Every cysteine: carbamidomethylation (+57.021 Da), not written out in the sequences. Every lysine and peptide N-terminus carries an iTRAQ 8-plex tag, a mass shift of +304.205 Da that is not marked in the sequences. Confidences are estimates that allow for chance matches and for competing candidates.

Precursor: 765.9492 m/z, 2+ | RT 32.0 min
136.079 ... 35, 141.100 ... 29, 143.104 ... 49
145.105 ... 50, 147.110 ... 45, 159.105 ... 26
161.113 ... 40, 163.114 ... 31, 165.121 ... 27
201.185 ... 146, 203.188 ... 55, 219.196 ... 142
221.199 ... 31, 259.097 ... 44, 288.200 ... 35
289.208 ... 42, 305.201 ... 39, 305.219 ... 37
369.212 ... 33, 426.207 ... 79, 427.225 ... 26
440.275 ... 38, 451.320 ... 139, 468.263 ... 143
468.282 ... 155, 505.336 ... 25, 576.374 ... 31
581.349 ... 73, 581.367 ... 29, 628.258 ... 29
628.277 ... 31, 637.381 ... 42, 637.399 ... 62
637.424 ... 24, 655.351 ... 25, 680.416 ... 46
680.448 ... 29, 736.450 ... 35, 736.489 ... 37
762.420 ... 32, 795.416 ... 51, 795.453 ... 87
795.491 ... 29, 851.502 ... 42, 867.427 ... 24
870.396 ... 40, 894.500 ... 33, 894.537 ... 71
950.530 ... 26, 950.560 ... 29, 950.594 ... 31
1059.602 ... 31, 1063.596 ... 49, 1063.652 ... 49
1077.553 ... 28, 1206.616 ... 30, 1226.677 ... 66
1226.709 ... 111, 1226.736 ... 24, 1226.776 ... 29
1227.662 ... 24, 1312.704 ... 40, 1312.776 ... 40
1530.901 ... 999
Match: YLVDVWK
Confidence in the match: about even, 50%
Other contenders: YIVDVWK (about even, 50%)
Peak assignments under the best match:
* 468.282 = b_1
* 451.320 = y_1
* 795.453 = b_4
* 894.537 = b_5
* 637.399 = y_2
* 1063.652 = y_6
* 680.416 = b_3
* 851.502 = y_4
* 440.275 = a_1
* 136.079 = Y immonium
* 950.560 = y_5
* 581.367 = b_2

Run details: The sample is from Arachis hypogaea. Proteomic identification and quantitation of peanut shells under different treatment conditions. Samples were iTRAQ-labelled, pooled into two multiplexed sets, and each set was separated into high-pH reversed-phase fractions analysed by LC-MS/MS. Recorded for this sample: run type: fraction series; material: shell; extract: high-pH reversed-phase peptide fraction; itraq channels: mixed treatment conditions. Protease for the digest: trypsin. Instrument | TripleTOF 5600.